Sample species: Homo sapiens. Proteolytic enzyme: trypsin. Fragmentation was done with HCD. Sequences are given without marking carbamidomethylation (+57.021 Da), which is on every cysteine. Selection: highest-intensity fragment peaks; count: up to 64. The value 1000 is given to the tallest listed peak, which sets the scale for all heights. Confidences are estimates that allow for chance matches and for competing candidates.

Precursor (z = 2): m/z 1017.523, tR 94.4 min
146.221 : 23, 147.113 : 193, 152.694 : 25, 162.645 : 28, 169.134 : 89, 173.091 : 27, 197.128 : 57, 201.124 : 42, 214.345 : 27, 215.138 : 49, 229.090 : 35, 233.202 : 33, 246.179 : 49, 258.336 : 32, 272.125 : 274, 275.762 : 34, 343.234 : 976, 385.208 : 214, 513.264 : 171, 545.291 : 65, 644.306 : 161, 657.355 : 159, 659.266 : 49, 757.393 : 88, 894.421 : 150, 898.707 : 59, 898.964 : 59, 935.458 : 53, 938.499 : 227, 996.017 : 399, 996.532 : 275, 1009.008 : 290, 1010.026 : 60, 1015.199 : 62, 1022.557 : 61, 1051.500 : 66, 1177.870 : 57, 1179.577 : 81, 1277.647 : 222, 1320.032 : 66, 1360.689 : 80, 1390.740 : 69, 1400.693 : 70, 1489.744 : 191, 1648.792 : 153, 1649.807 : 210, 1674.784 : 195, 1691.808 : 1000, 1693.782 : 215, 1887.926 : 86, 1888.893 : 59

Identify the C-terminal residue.
Residue: lysine (K).

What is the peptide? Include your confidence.
[Carbamyl]-DLIQMLVQRGYESDPVK
How sure: 99%
Could also be: none found

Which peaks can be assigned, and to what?
ion	m/z
y1+	147.113
PV-CO internal	169.134
PV internal	197.128
y2+	246.179
b2+	272.125
y3+	343.234
b3+	385.208
b4+	513.264
y5+	545.291
b5+	644.306
b6+	757.393
y8+	894.421
b16-H2O++	935.458
y16++	938.499
p-NH3++	1009.008
y11+	1277.647
b11+	1360.689
y12+	1390.740
b12+	1489.744
y14+	1649.807
b14-NH3+	1674.784
b14+	1691.808
b16+	1887.926